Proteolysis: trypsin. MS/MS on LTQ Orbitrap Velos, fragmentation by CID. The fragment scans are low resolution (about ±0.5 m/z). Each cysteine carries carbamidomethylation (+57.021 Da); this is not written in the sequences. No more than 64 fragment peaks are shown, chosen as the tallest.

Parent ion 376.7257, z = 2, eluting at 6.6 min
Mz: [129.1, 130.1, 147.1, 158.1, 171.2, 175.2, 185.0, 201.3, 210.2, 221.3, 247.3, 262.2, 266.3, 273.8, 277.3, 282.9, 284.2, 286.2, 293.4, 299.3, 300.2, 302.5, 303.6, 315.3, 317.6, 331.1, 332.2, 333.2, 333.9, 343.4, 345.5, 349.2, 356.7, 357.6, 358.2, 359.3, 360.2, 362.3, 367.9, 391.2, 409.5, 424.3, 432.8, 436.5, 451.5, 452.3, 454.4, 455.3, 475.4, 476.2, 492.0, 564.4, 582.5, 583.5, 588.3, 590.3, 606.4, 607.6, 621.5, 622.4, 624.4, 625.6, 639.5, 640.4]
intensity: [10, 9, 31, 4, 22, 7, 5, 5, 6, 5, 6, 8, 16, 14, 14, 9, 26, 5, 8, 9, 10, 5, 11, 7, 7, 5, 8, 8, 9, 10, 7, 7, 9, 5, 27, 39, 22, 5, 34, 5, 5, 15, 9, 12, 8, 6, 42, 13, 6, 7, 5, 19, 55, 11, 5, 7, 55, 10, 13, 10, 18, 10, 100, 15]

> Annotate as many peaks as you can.
147.1 [y1+] | 284.2 [y2+] | 454.4 [y4+] | 582.5 [y5+] | 639.5 [y6+] | 171.2 [b2+] | 299.3 [b3+] | 606.4 [b6+] | 129.1 [y1-H2O+] | 266.3 [y2-H2O+] | 588.3 [b6-H2O+] | 367.9 [prec-H2O++] | 455.3 [y4+ iso1] | 583.5 [y5+ iso1] | 640.4 [y6+ iso1]

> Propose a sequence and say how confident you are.
IGQGIHK (good, 95%)

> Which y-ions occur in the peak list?
y1, y2, y4, y5 and y6.

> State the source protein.
Ribosomal protein L3 (RpL3, Q5UAT8), residues 287 to 293.